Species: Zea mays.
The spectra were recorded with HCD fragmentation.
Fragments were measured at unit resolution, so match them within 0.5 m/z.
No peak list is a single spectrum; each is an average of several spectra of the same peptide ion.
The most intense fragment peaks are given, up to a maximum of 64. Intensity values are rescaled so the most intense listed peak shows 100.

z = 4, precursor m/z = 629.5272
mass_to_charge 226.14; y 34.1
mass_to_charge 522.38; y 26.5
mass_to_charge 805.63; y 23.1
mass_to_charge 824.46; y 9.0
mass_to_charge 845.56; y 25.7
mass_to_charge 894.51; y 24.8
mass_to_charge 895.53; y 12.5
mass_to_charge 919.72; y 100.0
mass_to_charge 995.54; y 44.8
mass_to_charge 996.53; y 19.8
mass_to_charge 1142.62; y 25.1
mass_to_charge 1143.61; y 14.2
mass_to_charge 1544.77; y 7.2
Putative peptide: DFGDDKPMGWSHFTAEGDVEFK (fairly confident)
Chemical formula: C113H155N27O37S; Monoisotopic mass: 2514.0798 Da; Intensity explained: 79%
Fragment assignments:
mass_to_charge 226.14; y 34.1; id ?
mass_to_charge 522.38; y 26.5; id y4
mass_to_charge 805.63; y 23.1; id y14^2+
mass_to_charge 824.46; y 9.0; id ?
mass_to_charge 845.56; y 25.7; id ?
mass_to_charge 894.51; y 24.8; id y8
mass_to_charge 895.53; y 12.5; id y8 isotope
mass_to_charge 919.72; y 100.0; id y16^2+
mass_to_charge 995.54; y 44.8; id y9
mass_to_charge 996.53; y 19.8; id y9 isotope
mass_to_charge 1142.62; y 25.1; id y10
mass_to_charge 1143.61; y 14.2; id y10 isotope
mass_to_charge 1544.77; y 7.2; id ?